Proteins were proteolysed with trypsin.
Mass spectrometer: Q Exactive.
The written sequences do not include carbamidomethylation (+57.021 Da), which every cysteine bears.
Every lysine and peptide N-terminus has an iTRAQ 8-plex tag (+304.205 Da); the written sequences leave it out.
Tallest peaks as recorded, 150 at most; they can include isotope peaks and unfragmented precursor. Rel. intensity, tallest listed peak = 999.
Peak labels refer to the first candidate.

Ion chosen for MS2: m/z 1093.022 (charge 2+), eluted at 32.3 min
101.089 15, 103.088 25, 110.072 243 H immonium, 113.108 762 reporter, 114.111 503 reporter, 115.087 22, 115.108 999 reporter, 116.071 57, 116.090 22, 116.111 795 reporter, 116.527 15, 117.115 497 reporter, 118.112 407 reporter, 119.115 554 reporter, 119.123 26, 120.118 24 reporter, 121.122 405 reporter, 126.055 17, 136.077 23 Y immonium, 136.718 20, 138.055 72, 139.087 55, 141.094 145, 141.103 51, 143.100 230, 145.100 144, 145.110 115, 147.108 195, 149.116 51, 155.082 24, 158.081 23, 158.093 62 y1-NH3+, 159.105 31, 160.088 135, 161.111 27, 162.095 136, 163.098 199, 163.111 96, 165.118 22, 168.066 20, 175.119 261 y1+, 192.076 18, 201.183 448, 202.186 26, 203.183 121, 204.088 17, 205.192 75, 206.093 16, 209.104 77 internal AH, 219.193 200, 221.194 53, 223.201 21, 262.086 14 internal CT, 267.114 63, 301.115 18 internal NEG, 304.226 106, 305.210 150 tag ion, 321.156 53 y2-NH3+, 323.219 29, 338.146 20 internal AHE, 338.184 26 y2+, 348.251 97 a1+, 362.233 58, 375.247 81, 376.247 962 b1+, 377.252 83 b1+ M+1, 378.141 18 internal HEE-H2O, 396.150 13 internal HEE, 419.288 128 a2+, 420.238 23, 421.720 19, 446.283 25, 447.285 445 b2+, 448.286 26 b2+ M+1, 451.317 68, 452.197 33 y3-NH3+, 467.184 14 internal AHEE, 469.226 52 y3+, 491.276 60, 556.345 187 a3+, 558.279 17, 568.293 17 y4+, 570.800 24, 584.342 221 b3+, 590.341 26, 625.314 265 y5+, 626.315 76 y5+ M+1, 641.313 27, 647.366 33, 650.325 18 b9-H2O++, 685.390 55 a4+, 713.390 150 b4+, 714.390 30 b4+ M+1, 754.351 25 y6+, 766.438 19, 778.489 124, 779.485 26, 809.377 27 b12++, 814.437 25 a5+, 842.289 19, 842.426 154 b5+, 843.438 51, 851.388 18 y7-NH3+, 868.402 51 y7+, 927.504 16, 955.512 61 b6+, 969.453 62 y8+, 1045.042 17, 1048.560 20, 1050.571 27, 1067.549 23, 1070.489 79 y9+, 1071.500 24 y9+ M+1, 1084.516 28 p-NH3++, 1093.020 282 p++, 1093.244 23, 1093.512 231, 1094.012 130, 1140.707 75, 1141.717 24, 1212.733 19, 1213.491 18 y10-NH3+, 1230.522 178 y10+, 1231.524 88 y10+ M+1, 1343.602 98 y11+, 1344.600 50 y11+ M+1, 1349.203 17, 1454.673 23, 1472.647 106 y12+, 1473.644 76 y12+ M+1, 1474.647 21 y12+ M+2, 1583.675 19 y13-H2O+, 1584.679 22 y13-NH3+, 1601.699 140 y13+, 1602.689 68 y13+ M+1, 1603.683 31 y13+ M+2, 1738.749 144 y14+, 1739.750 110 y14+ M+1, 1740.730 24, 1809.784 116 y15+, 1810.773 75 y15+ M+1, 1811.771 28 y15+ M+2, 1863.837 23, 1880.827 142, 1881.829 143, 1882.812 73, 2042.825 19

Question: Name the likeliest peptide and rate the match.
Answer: AAHEEICTTNEGVMYR (99%)

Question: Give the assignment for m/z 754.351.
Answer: For m/z 754.351, the assignment is y6+: the last 6 residues (EGVMYR), charge 1+.